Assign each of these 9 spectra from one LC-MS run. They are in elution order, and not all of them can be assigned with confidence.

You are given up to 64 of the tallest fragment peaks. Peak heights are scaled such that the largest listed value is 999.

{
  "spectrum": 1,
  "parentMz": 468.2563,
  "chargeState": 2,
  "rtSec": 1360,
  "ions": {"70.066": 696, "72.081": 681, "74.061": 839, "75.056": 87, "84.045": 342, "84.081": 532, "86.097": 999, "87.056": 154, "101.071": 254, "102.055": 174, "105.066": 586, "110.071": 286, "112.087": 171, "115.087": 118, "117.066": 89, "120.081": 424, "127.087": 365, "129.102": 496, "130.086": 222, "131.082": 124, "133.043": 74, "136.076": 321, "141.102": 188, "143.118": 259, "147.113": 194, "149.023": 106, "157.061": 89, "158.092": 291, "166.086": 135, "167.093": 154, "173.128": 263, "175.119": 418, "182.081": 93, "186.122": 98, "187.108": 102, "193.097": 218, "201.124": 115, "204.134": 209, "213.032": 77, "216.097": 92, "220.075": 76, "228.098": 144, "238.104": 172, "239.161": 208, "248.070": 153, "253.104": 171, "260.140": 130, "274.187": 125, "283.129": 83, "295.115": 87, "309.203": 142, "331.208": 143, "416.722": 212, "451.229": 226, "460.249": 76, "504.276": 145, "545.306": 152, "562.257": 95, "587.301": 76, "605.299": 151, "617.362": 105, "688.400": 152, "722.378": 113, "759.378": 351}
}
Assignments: imm(V) 72.081; imm(E-H2O) 84.045; imm(E) 102.055; imm(R-NH3) 112.087; imm(Y) 136.076; y1-NH3 158.092; y1 175.119; y3 331.208; y4 460.249; b4 605.299; y6 722.378
Proposed peptides:
1. (+57.02)-RYVEVGR (50%)
2. something unlisted (50%)

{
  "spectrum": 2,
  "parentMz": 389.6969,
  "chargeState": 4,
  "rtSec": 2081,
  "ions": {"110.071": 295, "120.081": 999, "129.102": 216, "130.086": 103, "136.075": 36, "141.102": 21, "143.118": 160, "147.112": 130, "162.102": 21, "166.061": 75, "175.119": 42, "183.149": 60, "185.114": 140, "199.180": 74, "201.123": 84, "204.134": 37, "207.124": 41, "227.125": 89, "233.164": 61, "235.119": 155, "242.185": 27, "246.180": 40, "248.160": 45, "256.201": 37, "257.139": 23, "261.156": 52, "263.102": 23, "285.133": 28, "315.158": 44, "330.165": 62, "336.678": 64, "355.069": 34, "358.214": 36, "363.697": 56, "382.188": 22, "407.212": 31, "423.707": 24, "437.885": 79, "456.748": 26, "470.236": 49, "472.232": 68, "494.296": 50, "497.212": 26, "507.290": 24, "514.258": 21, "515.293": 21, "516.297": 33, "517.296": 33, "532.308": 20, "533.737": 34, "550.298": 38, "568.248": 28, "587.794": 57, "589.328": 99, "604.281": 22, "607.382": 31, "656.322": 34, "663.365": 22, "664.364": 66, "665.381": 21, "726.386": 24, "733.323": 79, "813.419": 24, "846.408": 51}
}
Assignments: imm(H) 110.071; imm(F) 120.081; y1-H2O 129.102; y1-NH3 130.086; y1 147.112; internal PH-CO 207.124; internal PH 235.119; y2 246.180; internal HF-CO 257.139; internal FD 263.102; internal HF 285.133; y7(2+) 363.697; b3 382.188; y8(2+) 407.212; y12(3+) 437.885; y9(2+) 456.748; y13(3+) 470.236; internal PHFD 497.212; y10(2+) 514.258; y5 532.308; y11(2+) 587.794; y6 589.328; y12(2+) 656.322; y7 726.386; y8 813.419
Proposed peptides:
1. FPHFDVSHGSAQVK (99%)

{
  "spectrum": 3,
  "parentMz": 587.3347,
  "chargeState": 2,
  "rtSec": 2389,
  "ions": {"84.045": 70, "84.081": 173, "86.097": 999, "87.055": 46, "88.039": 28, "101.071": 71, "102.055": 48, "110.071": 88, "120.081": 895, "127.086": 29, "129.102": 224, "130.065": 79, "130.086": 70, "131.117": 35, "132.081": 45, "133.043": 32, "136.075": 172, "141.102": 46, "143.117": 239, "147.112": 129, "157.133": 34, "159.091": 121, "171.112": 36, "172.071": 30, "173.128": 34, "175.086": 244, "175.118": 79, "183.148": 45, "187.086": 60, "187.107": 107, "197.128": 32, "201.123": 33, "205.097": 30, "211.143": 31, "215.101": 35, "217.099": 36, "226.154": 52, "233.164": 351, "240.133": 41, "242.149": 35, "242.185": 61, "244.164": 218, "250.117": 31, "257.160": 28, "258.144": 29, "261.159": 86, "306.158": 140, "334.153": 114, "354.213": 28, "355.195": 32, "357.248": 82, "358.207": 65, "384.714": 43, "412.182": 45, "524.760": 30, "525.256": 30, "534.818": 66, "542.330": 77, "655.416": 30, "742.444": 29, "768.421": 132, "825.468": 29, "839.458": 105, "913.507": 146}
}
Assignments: imm(Q-NH3) 84.045; imm(K-NH3) 84.081; imm(L/I) 86.097; imm(N) 87.055; imm(Q) 101.071; imm(F) 120.081; y1-H2O 129.102; y1-NH3 130.086; internal LG-CO 143.117; y1 147.112; internal LG 171.112; internal GN 172.071; internal SL-CO 173.128; internal SL 201.123; y2-H2O 226.154; a2 233.164; internal SLG-H2O 240.133; internal LQ 242.149; y2 244.164; internal SLG 258.144; b2 261.159; y3-H2O 354.213; y3-NH3 355.195; y5 542.330; y6 655.416; y7 742.444; y8-NH3 839.458; y9 913.507
Proposed peptides:
1. FLGNSLGLQPK (99%)

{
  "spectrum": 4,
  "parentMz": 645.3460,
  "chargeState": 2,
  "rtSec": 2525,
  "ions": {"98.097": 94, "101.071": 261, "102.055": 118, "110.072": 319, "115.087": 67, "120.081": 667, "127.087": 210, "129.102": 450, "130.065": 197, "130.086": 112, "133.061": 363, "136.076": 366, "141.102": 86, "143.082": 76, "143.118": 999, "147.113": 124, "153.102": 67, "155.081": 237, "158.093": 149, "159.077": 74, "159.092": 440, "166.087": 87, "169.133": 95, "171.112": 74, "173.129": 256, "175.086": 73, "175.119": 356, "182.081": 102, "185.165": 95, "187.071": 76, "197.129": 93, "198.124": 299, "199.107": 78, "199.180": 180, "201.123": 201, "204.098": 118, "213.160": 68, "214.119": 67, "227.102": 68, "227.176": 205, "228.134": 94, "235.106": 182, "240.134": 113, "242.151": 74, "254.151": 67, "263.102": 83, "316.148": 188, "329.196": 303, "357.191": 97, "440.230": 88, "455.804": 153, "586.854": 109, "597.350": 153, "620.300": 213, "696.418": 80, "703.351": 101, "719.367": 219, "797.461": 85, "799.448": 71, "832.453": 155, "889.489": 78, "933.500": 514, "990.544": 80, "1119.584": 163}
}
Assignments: imm(Q) 101.071; imm(E) 102.055; a1 143.118; y1-NH3 158.093; imm(W) 159.092; b1 171.112; y1 175.119; internal VSE 316.148; a2 329.196; b2 357.191; b3-H2O 440.230; y5 620.300; y6 719.367; y7 832.453; y8 933.500; y9 1119.584
Proposed peptides:
1. (+57.02)-LWTLVSEQTR (85%)
2. something unlisted (15%)

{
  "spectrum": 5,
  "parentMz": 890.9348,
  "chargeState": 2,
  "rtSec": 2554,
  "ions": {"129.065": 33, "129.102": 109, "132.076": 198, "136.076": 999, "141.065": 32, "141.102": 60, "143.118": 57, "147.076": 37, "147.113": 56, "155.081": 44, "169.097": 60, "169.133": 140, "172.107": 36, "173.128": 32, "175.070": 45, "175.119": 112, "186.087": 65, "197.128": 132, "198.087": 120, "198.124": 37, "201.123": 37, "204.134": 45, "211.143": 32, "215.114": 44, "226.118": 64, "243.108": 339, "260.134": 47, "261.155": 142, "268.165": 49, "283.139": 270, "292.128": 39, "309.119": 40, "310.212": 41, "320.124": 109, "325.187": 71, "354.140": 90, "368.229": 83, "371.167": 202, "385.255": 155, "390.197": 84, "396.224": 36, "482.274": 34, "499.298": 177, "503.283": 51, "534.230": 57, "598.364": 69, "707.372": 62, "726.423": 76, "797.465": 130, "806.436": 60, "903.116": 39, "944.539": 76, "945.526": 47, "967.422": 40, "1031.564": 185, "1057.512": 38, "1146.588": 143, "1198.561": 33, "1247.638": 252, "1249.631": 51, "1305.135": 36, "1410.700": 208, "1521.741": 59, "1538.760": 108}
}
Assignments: imm(Y) 136.076; y1 175.119; internal PL 211.143; a2 215.114; b2 243.108; internal QY 292.128; internal NPL 325.187; b3-NH3 354.140; y3-NH3 368.229; b3 371.167; y3 385.255; y4-NH3 482.274; y4 499.298; b4 534.230; y5 598.364; y6 726.423; y7 797.465; y9 1031.564; y10 1146.588; y11 1247.638; y12 1410.700; y13-NH3 1521.741; y13 1538.760
Proposed peptides:
1. (+57.02)-GQQYTDSFAQVNPLR (70%)
2. something unlisted (30%)

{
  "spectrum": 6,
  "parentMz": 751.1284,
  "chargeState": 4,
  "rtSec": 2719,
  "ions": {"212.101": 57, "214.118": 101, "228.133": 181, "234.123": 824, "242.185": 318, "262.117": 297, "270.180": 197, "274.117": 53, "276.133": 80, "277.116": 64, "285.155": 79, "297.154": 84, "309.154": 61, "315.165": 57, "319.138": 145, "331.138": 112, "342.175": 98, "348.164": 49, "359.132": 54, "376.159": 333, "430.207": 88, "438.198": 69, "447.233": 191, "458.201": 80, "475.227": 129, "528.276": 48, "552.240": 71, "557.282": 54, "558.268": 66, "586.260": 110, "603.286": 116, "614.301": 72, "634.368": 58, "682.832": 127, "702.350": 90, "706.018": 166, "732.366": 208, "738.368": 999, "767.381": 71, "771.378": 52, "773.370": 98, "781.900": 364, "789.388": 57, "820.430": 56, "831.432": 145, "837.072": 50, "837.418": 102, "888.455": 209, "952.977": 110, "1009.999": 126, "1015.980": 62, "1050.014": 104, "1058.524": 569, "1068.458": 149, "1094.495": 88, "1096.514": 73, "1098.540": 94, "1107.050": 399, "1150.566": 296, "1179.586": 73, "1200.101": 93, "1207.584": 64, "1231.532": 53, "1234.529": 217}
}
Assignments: internal PN 212.101; internal NV 214.118; internal VQ 228.133; a2 234.123; b2 262.117; internal GVQ 285.155; internal QVS-H2O 297.154; internal PPN 309.154; internal QVS 315.165; b3 319.138; internal GGVQ 342.175; a4 348.164; b4 376.159; internal PPNE 438.198; a5 447.233; b5 475.227; internal PPNEN 552.240; y8(2+) 557.282; b6-NH3 586.260; b6 603.286; y9(2+) 614.301; y10(2+) 682.832; b7 702.350; y17(3+) 706.018; y11(2+) 732.366; y18(3+) 738.368; y19(3+) 767.381; b8-H2O 771.378; y5 773.370; y12(2+) 781.900; b8 789.388; y13(2+) 831.432; y14(2+) 888.455; y15(2+) 952.977; y16(2+) 1009.999; y17-NH3(2+) 1050.014; y17(2+) 1058.524; y18-NH3(2+) 1098.540; y18(2+) 1107.050; y19(2+) 1150.566; y20(2+) 1200.101
Proposed peptides:
1. (+57.02)-GFGGVQVSPPNENVVVHNPSRPWWER (65%)
2. something unlisted (35%)

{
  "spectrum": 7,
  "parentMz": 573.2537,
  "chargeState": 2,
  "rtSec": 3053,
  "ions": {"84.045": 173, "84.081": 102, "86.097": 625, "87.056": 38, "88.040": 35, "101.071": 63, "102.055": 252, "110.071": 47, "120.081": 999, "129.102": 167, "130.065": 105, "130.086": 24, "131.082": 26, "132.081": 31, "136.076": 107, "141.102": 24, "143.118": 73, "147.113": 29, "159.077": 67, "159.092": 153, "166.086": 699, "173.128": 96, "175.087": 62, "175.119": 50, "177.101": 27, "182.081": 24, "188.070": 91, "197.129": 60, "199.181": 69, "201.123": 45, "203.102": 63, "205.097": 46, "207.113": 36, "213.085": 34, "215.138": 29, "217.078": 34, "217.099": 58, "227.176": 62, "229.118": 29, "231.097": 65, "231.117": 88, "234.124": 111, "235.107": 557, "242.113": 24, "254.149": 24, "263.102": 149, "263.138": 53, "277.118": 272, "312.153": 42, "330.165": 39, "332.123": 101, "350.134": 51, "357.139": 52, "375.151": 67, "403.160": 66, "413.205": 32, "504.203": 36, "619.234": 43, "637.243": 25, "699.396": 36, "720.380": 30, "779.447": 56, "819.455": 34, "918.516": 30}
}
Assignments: imm(E-H2O) 84.045; imm(L/I) 86.097; a1 88.040; imm(E) 102.055; imm(F) 120.081; internal SA-CO 131.082; internal SA 159.077; y1 166.086; internal LT-H2O 197.129; internal DL-CO 201.123; internal TE-CO 203.102; internal TE-H2O 213.085; internal LT 215.138; internal DL 229.118; internal TE 231.097; a2 235.107; b2 263.102; y2-H2O 277.118; internal TDL-H2O 312.153; internal TDL 330.165; b3-H2O 332.123; b3 350.134; internal SATD 375.151; b4-H2O 403.160; b5-H2O 504.203; b6-H2O 619.234; b6 637.243
Proposed peptides:
1. DFSATDLTEF (60%)
2. something unlisted (40%)

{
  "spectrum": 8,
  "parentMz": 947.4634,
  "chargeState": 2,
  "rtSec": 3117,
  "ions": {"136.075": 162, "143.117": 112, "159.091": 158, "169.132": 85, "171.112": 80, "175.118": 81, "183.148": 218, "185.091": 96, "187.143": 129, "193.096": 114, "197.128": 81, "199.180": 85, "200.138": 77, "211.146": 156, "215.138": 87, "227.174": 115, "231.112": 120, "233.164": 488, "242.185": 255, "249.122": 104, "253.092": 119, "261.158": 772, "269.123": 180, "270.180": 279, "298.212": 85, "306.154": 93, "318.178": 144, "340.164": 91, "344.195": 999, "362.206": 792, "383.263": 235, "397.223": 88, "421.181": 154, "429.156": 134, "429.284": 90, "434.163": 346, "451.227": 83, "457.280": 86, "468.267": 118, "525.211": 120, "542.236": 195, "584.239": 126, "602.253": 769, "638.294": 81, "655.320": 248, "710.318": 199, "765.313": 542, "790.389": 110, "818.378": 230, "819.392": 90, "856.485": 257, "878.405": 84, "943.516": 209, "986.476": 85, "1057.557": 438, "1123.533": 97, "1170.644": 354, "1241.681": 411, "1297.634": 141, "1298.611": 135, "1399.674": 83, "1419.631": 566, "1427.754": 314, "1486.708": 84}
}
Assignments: imm(Y) 136.075; internal TL-CO 187.143; internal TL-H2O 197.128; internal LI-CO 199.180; internal TL 215.138; internal LI 227.174; internal FT-H2O 231.112; a2 233.164; internal FT 249.122; internal HD 253.092; b2 261.158; internal PGN 269.123; internal PAH 306.154; b3-H2O 344.195; b3 362.206; internal PAHD 421.181; internal PGNC(+57.02) 429.156; y3 434.163; b4-H2O 457.280; internal PGNC(+57.02)L 542.236; y5-H2O 584.239; y5 602.253; internal PGNC(+57.02)LI 655.320; y12(2+) 710.318; y6 765.313; y7 878.405; y12 1419.631
Proposed peptides:
1. IFTLPGNC(+57.02)LIYPAHDY (90%)

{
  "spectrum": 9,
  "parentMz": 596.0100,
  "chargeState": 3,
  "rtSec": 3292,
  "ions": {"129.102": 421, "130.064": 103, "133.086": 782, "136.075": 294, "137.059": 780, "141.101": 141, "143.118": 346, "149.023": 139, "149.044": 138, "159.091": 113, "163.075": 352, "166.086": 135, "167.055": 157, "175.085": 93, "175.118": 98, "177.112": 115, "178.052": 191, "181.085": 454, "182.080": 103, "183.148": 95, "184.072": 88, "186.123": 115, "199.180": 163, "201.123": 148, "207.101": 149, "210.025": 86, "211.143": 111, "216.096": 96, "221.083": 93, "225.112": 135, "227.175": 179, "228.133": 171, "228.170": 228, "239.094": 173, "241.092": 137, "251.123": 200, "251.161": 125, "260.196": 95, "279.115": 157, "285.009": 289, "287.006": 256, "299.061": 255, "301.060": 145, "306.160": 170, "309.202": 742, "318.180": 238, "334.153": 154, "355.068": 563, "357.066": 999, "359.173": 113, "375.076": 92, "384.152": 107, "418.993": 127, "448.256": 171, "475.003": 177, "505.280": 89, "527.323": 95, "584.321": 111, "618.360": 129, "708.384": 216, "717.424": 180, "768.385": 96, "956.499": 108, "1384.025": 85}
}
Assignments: y1-H2O 129.102; b2-H2O(2+) 141.101; b1 186.123; y2 260.196; y4 505.280; b4 527.323; y5 618.360; y6 717.424; b8 956.499
Proposed peptides:
1. (+57.02)-KLDILSNDLVINMLK (35%)
2. something unlisted (65%)

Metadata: Recorded for this sample: material: liver. Enzyme used for proteolysis: trypsin. Note that fragmentation was by HCD.